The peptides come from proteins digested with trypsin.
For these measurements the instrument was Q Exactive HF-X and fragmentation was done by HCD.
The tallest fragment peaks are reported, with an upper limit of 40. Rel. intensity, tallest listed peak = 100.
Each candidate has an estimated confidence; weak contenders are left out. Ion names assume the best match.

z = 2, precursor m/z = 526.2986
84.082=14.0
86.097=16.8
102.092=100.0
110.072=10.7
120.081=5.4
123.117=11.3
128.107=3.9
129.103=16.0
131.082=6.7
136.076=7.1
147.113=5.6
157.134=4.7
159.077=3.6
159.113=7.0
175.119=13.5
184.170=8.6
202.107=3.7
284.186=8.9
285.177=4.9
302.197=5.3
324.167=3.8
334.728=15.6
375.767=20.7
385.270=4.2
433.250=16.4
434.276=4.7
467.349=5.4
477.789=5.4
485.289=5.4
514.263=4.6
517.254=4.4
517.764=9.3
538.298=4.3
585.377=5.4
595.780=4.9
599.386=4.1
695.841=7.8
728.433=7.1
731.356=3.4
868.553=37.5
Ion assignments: 175.12 [y1 +R]; 599.39 [y5]; 728.43 [y6 +E]; 433.25 [y7^2+ +H]; 324.17 [b3 +SVH]; 159.11 [a2]; 86.10 [imm L/I]; 110.07 [imm H]
Matches: {"SVHELLTPR": "confident, 99%"}
Modified residues: none
Mass error: +0.4 ppm
Explained intensity: 18%
Bond coverage: 4 of 8
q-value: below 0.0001
Neutral mass: 1050.583 Da